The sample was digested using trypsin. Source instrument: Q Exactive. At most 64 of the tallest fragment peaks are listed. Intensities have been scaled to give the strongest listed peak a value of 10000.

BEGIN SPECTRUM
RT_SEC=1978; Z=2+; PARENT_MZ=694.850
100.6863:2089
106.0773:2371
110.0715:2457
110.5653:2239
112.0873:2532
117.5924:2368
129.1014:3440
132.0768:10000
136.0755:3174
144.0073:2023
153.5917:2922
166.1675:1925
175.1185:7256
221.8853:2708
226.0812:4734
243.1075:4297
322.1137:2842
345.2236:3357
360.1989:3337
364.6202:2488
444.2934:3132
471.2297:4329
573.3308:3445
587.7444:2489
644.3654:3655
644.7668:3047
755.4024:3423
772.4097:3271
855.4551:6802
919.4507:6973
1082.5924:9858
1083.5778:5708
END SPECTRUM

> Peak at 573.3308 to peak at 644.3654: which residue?
The residue mass of alanine (A) is 71.0371, which matches the gap of 71.0346.

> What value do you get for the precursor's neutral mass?
Applying (m/z − 1.00728) × 2 yields 1387.685 Da.

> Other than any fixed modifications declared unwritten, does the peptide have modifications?
Yes, it bears oxidation on M6.

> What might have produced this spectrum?
NQGGIM(ox)QAEVAVR - 99%

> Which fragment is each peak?
175.1185 y1; 345.2236 y3; 444.2934 y4; 573.3308 y5; 644.3654 y6; 919.4507 y8; 243.1075 b2; 755.4024 y7-NH3; 1082.5924 y11-CH4SO; 226.0812 b2-NH3; 112.0873 imm R-NH3

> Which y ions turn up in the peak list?
y1, y3, y4, y5, y6 and y8.

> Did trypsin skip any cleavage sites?
None present.

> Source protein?
Putative Outer membrane protein TolC (NITMOv2_2412, A0A0K2GDZ7), residues 329 to 341.